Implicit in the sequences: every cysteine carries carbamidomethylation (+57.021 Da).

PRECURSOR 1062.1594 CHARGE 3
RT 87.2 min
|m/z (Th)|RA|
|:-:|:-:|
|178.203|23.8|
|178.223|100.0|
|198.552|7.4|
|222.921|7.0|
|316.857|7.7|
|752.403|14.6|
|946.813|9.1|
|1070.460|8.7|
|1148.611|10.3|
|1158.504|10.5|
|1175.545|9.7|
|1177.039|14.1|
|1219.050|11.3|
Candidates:
1. LDEYLNSPLPDEIDENSMEDIK[+114.0429]FSTR | 0.60
Measured neutral mass: 3183.456 Da
Fragment matches: 752.40: y5, 1219.05: y20^2+, 1175.55: y19^2+, 1070.46: y17^2+

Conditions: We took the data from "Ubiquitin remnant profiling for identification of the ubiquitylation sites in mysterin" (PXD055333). Material from Homo sapiens was analysed. Sample details: strain: HEK293T; material: cells; genotype: mysterin RING finger mutant (H4014N) overexpression; extract: K-ε-GG ubiquitin remnant peptide enrichment. Digested with trypsin. The mass spectrometer used was Orbitrap Fusion Lumos, with HCD as the fragmentation method.